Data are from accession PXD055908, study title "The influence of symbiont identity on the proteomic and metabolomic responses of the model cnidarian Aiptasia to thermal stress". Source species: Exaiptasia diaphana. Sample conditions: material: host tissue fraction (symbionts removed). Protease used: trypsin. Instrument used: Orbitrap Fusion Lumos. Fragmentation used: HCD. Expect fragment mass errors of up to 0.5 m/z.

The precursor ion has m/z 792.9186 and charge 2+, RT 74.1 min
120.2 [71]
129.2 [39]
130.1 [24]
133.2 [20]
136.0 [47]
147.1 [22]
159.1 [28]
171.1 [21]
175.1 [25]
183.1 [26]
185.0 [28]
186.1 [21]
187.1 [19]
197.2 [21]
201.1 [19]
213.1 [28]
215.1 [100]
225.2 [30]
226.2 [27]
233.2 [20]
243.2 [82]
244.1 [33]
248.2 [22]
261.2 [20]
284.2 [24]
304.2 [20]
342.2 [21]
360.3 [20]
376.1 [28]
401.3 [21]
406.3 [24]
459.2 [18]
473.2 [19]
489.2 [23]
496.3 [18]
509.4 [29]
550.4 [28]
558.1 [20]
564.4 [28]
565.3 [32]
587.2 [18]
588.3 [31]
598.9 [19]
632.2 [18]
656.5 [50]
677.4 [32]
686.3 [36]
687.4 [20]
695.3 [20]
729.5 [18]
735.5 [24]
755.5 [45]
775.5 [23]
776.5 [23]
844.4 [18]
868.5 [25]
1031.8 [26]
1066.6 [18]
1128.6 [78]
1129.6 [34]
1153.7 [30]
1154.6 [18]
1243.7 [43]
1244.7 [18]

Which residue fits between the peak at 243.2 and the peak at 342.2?
It works out to 99.0, which fits valine (V) (residue mass 99.1).

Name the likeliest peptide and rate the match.
  ELVDPYLVFSFAGK [99%]

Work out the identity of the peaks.
147.1  y_1
509.4  y_5
656.5  y_6
755.5  y_7
868.5  y_8
1128.6  y_10
1243.7  y_11
243.2  b_2
342.2  b_3
129.2  y_1-H2O
225.2  b_2-H2O
215.1  a_2
120.2  imm(F)
136.0  imm(Y)
1129.6  y_10 isotope
1244.7  y_11 isotope